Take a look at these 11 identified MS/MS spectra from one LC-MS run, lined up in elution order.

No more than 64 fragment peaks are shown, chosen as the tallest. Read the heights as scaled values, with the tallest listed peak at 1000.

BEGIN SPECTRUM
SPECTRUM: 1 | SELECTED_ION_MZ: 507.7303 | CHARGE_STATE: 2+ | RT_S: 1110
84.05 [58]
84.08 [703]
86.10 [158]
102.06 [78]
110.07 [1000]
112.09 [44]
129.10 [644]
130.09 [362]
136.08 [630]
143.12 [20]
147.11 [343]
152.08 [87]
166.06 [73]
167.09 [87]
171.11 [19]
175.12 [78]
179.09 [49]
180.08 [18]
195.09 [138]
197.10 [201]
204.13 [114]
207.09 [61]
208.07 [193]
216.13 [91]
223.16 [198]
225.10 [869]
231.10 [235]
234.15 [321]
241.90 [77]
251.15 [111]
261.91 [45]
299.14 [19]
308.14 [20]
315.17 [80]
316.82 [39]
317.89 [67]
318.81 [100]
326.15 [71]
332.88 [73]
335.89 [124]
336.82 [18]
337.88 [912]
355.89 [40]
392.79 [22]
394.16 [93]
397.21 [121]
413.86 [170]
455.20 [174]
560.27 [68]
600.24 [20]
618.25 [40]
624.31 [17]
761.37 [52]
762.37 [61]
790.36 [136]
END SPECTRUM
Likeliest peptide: SHTEYYSK
Conf.: 99%
Next best: none in contention
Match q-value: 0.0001
Labelled peaks:
147.11 y1
234.15 y2
397.21 y3
560.27 y4
790.36 y6
225.10 b2
326.15 b3
618.25 b5
129.10 y1-18
130.09 y1-17
216.13 y2-18
207.09 b2-18
308.14 b3-18
600.24 b5-18
197.10 a2
231.10 internal-TE
394.16 internal-TEY
84.05 E-18 immonium
84.08 K-17 immonium
102.06 E immonium
110.07 H immonium
136.08 Y immonium

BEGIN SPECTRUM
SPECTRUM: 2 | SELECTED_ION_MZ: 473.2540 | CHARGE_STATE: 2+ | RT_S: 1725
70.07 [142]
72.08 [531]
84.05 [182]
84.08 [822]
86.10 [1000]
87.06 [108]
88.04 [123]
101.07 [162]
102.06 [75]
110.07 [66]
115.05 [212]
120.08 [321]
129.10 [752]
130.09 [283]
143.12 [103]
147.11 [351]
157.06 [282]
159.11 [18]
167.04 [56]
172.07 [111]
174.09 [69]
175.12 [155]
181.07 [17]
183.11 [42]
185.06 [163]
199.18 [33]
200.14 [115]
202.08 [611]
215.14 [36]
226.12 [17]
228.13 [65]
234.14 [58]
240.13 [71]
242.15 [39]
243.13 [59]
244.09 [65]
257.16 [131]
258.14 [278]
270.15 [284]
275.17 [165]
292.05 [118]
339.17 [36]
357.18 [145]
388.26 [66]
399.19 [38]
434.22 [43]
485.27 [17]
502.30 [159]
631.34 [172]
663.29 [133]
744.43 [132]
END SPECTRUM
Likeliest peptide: SNLENLQK
Conf.: 99%
Next best: none in contention
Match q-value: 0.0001
Labelled peaks:
147.11 y1
275.17 y2
388.26 y3
502.30 y4
631.34 y5
744.43 y6
202.08 b2
129.10 y1-18
130.09 y1-17
257.16 y2-18
258.14 y2-17
485.27 y4-17
185.06 b2-17
174.09 a2
339.17 internal-NLE-18
357.18 internal-NLE
84.05 E-18 immonium
84.08 K-17 immonium
86.10 L/I immonium
87.06 N immonium
101.07 Q immonium
102.06 E immonium

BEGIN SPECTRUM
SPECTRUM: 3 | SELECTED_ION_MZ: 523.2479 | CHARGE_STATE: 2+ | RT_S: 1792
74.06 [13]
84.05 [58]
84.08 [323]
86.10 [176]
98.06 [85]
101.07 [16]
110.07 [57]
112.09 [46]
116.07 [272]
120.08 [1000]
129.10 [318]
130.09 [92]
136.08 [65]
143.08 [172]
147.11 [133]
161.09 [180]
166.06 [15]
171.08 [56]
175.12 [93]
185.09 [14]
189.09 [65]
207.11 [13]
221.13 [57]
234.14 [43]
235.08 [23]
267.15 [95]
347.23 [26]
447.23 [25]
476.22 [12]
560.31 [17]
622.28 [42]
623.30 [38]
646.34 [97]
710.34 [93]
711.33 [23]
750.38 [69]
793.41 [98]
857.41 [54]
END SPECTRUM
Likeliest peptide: STFSM(+15.99)ETVK
Conf.: 99%
Next best: none in contention
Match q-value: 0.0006; From protein: AT4g30010/F6G3_40 (At4g30010, Q9SZV4); Location: 24-32; Organism: Arabidopsis thaliana
Labelled peaks:
147.11 y1
347.23 y3
710.34 y6
857.41 y7
189.09 b2
129.10 y1-18
130.09 y1-17
646.34 y6-64
793.41 y7-64
171.08 b2-18
161.09 a2
235.08 internal-SM(+15.99)
74.06 T immonium
84.05 E-18 immonium
84.08 K-17 immonium
120.08 F immonium

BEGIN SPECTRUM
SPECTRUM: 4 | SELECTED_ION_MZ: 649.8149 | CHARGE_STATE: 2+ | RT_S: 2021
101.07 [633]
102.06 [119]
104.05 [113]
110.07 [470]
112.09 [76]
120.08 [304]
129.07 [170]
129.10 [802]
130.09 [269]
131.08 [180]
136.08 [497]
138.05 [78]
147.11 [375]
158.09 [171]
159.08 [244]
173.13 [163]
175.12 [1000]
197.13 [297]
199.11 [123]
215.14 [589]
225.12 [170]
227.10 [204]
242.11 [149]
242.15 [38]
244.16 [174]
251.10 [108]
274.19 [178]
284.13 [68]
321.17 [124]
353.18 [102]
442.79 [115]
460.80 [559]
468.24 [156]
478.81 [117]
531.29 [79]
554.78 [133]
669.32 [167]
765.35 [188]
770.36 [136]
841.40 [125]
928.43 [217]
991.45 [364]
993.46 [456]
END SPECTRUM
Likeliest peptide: ELQSATSNFSSK
Conf.: 99%
Next best: none in contention
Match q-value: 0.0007
Labelled peaks:
147.11 y1
321.17 y3
468.24 y4
669.32 y6
770.36 y7
841.40 y8
928.43 y9
129.10 y1-18
130.09 y1-17
225.12 b2-18
353.18 b3-18
102.06 a1
215.14 a2
101.07 Q immonium
120.08 F immonium

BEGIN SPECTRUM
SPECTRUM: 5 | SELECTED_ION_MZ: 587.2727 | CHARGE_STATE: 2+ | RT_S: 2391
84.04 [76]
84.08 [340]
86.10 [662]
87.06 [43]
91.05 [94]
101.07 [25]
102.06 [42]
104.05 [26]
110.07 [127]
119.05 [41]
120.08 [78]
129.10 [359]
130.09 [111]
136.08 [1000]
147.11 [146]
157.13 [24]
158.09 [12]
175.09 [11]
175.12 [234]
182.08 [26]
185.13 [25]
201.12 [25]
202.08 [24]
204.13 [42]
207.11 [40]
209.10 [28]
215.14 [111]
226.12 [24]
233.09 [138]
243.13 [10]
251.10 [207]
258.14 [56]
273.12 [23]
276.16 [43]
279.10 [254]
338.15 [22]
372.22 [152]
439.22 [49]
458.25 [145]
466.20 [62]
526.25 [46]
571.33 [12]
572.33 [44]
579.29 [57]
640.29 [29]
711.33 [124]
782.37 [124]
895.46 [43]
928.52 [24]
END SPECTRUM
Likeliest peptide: YDLAANSYEK
Conf.: 99%
Next best: none in contention
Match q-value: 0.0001
Labelled peaks:
147.11 y1
276.16 y2
439.22 y3
526.25 y4
640.29 y5
711.33 y6
782.37 y7
895.46 y8
279.10 b2
129.10 y1-18
130.09 y1-17
258.14 y2-18
251.10 a2
157.13 internal-LA-28
185.13 internal-LA
202.08 internal-NS
273.12 internal-ANS
84.04 E-18 immonium
84.08 K-17 immonium
86.10 L/I immonium
87.06 N immonium
102.06 E immonium
136.08 Y immonium

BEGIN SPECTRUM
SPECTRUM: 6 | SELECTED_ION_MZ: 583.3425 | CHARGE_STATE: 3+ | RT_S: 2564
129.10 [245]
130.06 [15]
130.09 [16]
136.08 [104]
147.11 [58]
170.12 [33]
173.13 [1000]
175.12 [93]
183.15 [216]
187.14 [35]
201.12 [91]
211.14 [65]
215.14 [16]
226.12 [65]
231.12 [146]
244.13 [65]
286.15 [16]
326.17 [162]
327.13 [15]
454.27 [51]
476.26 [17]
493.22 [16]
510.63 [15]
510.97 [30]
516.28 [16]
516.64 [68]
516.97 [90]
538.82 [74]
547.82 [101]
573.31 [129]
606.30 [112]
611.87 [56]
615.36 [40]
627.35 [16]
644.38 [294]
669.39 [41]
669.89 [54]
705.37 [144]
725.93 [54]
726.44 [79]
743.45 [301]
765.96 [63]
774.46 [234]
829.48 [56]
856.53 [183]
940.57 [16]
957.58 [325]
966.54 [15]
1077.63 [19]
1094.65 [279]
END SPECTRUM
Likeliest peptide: SLPLDKHTLVNNLRK
Conf.: 99%
Next best: none in contention
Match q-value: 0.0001
Labelled peaks:
147.11 y1
644.38 y5
743.45 y6
856.53 y7
957.58 y8
1094.65 y9
547.82 y9^2+
611.87 y10^2+
669.39 y11^2+
725.93 y12^2+
774.46 y13^2+
516.64 y13^3+
201.12 b2
129.10 y1-18
130.09 y1-17
627.35 y5-17
726.44 y6-17
940.57 y8-17
1077.63 y9-17
538.82 y9-18^2+
173.13 a2
183.15 internal-LP-28
187.14 internal-TL-28
211.14 internal-LP
215.14 internal-TL
244.13 internal-DK
326.17 internal-PLD
454.27 internal-PLDK
516.97 y13^3+ isotope
669.89 y11^2+ isotope

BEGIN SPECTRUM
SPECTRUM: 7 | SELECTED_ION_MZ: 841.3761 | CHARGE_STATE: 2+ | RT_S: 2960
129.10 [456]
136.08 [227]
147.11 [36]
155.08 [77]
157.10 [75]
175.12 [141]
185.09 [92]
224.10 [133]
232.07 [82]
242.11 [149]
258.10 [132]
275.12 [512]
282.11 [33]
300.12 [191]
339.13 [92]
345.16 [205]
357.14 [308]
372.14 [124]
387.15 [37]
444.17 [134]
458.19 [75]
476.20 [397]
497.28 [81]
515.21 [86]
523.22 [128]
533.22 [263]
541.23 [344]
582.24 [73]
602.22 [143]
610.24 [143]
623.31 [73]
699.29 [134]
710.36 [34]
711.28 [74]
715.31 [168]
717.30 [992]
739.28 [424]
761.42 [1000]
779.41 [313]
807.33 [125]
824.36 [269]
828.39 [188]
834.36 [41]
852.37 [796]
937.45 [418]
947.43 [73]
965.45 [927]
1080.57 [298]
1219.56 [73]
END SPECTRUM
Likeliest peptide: HHDGYELLPSGPSDSA
Conf.: 90%
Next best: none in contention
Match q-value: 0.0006
Labelled peaks:
476.20 y5
533.22 y6
717.30 y8
275.12 b2
610.24 b5
739.28 b6
852.37 b7
965.45 b8
458.19 y5-18
515.21 y6-18
699.29 y8-18
372.14 b3-18
834.36 b7-18
947.43 b8-18
711.28 a6
155.08 internal-GP
157.10 internal-PS-28
185.09 internal-PS
224.10 internal-PSG-18
242.11 internal-PSG
282.11 internal-PSD-18
300.12 internal-PSD
357.14 internal-GPSD
387.15 internal-PSDS
541.23 internal-PSGPSD
136.08 Y immonium

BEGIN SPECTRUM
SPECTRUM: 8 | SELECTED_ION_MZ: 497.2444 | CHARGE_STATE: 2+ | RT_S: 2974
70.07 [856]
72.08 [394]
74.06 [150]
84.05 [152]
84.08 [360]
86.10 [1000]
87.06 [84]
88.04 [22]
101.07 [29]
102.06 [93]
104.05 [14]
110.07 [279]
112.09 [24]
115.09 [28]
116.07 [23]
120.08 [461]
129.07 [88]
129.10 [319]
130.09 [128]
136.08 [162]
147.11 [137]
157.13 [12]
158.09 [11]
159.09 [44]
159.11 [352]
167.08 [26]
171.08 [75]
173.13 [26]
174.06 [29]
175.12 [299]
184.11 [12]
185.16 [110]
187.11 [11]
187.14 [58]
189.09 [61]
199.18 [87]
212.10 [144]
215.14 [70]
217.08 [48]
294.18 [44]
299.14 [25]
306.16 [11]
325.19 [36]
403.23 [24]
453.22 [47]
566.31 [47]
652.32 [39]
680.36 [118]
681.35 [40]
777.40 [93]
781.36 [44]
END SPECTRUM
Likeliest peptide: TDPNLFMR
Conf.: 99%
Next best: none in contention
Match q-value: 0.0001
Labelled peaks:
175.12 y1
306.16 y2
453.22 y3
566.31 y4
680.36 y5
777.40 y6
217.08 b2
158.09 y1-17
74.06 a1
189.09 a2
184.11 internal-PN-28
212.10 internal-PN
325.19 internal-PNL
70.07 P immonium
86.10 L/I immonium
87.06 N immonium
88.04 D immonium
104.05 M immonium
112.09 R-17 immonium
120.08 F immonium

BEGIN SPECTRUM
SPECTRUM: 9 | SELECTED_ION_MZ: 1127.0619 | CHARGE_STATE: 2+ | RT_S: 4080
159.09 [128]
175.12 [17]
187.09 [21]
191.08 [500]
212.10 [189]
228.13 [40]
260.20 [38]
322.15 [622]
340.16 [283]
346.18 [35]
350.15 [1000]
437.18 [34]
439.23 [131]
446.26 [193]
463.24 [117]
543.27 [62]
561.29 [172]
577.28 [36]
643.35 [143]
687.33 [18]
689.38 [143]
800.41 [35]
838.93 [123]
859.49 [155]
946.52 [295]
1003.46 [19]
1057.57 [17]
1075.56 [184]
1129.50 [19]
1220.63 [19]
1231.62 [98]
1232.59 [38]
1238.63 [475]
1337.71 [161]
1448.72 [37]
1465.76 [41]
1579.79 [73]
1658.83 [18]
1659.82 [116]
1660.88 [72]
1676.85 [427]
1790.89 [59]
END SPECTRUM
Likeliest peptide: YWLNPNQVYESGLKDGELK
Conf.: 99%
Next best: none in contention
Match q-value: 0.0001
Labelled peaks:
260.20 y2
446.26 y4
561.29 y5
689.38 y6
859.49 y8
946.52 y9
1075.56 y10
1238.63 y11
1337.71 y12
1465.76 y13
1579.79 y14
1676.85 y15
838.93 y15^2+
1790.89 y16
350.15 b2
463.24 b3
577.28 b4
543.27 y5-18
1057.57 y10-18
1220.63 y11-18
1448.72 y13-17
1658.83 y15-18
1659.82 y15-17
322.15 a2
212.10 internal-NP
228.13 internal-LN
340.16 internal-PNQ
439.23 internal-LNPN
159.09 W immonium

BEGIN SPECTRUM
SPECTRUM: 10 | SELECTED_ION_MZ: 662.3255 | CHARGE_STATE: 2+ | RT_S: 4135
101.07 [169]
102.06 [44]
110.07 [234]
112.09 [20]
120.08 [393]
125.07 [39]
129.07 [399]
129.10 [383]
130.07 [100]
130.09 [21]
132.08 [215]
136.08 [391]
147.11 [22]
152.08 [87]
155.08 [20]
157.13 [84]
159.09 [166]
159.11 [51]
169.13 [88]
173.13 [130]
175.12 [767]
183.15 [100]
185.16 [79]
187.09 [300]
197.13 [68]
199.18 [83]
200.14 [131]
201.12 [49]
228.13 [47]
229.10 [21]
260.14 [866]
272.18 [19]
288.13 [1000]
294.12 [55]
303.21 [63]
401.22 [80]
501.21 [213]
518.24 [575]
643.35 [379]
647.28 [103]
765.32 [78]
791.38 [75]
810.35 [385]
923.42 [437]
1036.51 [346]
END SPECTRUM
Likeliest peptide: TWILYEPMDR
Conf.: 99%
Next best: none in contention
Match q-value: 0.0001
Labelled peaks:
175.12 y1
518.24 y4
647.28 y5
810.35 y6
923.42 y7
1036.51 y8
288.13 b2
401.22 b3
501.21 y4-17
260.14 a2
229.10 internal-PM
102.06 E immonium
112.09 R-17 immonium
136.08 Y immonium
159.09 W immonium

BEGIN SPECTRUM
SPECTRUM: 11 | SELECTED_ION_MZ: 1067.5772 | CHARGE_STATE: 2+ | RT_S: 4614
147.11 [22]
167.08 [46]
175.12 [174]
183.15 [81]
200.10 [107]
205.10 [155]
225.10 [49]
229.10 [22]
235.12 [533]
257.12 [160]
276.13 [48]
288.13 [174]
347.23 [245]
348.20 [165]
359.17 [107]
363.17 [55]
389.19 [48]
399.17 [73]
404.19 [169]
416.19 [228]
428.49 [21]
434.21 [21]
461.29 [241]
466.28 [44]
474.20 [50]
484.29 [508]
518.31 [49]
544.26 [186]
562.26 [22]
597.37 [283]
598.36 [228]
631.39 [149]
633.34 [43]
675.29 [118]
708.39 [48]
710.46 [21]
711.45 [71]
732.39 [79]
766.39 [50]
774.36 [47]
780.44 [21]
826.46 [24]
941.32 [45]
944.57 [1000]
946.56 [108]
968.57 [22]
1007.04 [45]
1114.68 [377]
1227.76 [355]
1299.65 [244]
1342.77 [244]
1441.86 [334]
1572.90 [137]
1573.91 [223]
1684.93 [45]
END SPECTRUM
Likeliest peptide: GTFGAQMVDLGLPHIIHSLK
Conf.: 99%
Next best: none in contention
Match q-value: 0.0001
Labelled peaks:
147.11 y1
347.23 y3
484.29 y4
597.37 y5
710.46 y6
944.57 y8
1114.68 y10
1227.76 y11
1342.77 y12
1441.86 y13
1572.90 y14
363.17 b4
434.21 b5
562.26 b6
466.28 y4-18
288.13 b3-18
416.19 b5-18
544.26 b6-18
675.29 b7-18
774.36 b8-18
200.10 internal-AQ
205.10 internal-FG
225.10 internal-HS
235.12 internal-PH
257.12 internal-GAQ
276.13 internal-FGA
348.20 internal-LPH
404.19 internal-FGAQ
461.29 internal-LPHI
474.20 internal-QMVD
1573.91 y14 isotope

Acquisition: Sampled organism(s): Arabidopsis thaliana. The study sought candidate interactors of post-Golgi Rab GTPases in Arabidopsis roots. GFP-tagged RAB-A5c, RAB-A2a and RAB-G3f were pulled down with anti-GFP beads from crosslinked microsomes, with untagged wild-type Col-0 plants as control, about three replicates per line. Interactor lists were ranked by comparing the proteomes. Liquid-grown seedling roots treated with NAA; DTSSP crosslinking, microsome solubilisation in CHAPS, anti-GFP magnetic bead co-IP; short SDS-PAGE, in-gel trypsin digestion; C18 nanoLC 60 min gradient, Q Exactive HF, top-12 HCD. Recorded for this sample: strain: Col-0; material: roots; treatment: naphthyl acetic acid; dose: 5 µM; time: 3 days after treatment (17 days growth); medium: 0.3x Murashige and Skoog, 1% sucrose, liquid; extract: anti-GFP co-immunoprecipitation of crosslinked microsomes. The proteins underwent trypsin digestion.